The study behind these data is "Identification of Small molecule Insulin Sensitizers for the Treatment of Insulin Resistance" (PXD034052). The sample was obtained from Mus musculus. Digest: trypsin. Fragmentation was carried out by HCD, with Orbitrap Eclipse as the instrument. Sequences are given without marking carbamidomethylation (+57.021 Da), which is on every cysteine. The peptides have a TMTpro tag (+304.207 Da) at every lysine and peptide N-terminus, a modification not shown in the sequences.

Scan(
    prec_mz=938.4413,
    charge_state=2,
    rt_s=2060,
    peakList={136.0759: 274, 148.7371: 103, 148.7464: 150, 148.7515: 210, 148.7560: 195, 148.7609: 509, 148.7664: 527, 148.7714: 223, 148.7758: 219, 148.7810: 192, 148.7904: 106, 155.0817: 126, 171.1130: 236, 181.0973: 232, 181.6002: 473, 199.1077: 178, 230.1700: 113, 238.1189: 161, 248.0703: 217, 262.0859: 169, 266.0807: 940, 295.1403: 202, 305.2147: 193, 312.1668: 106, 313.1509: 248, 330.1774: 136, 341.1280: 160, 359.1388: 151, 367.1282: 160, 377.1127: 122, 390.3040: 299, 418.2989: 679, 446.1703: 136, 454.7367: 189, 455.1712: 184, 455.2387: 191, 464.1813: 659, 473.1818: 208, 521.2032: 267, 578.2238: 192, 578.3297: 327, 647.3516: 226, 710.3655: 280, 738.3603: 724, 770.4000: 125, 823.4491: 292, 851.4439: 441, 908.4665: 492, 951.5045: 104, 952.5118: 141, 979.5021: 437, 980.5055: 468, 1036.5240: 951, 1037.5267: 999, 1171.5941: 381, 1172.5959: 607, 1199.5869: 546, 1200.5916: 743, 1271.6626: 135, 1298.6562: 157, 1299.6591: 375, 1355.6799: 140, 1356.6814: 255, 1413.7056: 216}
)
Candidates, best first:
  ICCIGAGYVGGPTCS (99%)
Mods: only the fixed ones | Theoretical neutral mass: 1874.8650 Da | Precursor mass error: +1.6 ppm | Matched intensity: 66% | Backbone bonds with an ion: 13 of 14 | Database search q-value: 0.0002 | Organism: Mus musculus | Cleavage: one end was not made by the enzyme
Fragment annotation: Y immonium at 136.0759; int(GP) at 155.0817; int(IG) at 171.1130; int(PT-H2O) at 181.0973; int(PT) at 199.1077; y(2)-H2O at 248.0703; int(TC) at 262.0859; y(2) at 266.0807; whole tag at 305.2147; int(GGPT) at 313.1509; int(PTC-H2O) at 341.1280; int(PTC) at 359.1388; y(3) at 367.1282; a(1) at 390.3040; b(1) at 418.2989; y(4)-H2O at 446.1703; y(4) at 464.1813; y(5) at 521.2032; y(6) at 578.2238; b(2) at 578.3297; a(3) at 710.3655; b(3) at 738.3603; a(4) at 823.4491; b(4) at 851.4439; b(5) at 908.4665; a(6) at 951.5045; b(6) at 979.5021; b(6) M+1 at 980.5055; b(7) at 1036.5240; b(7) M+1 at 1037.5267; a(8) at 1171.5941; b(8) at 1199.5869; b(8) M+1 at 1200.5916; b(9) at 1298.6562; b(10) at 1355.6799